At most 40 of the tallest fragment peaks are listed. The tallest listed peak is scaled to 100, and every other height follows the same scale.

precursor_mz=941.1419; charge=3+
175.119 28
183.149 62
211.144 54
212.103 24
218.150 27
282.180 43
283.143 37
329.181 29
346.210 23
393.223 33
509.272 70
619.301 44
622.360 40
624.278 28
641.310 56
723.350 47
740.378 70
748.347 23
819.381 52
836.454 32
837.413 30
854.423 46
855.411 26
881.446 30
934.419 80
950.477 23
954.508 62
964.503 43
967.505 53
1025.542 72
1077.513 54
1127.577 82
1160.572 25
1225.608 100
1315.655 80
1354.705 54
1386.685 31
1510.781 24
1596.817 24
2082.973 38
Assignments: y2 +AK = 218.15; y3 +Q = 346.21; y4 +Y = 509.27; y5 +L = 622.36; y7 +DV = 836.45; y8 +Q = 964.50; y9 +Y = 1127.58; y11 +ST = 1315.66; y12 +A = 1386.69; y14 +PL = 1596.82; b2 +NP = 212.10; b6 = 641.31; b7 +V = 740.38; b8 +N = 854.42; b9 +L = 967.51; y3-NH3 = 329.18; b6-NH3 = 624.28; b7-NH3 = 723.35; b9-NH3 = 950.48; b19-H2O = 2082.97; internal-PL-CO = 183.15; internal-PL = 211.14; internal-PLA = 282.18; internal-PNA = 283.14
Best match: NPNAMLVNLEEPLASTYQDVLYQAK - high
Modified residues: none; Formula: C125H197N31O41S; Theoretical neutral mass: 2820.4004 Da; Error: +1.2 ppm; Bonds covered: 15 of 24

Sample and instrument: The sample originates from Cricetulus griseus. The digest was prepared with trypsin. Acquisition instrument: Q Exactive HF. Multiply charged fragments may be listed at their singly charged m/z, since the data were charge-deconvoluted.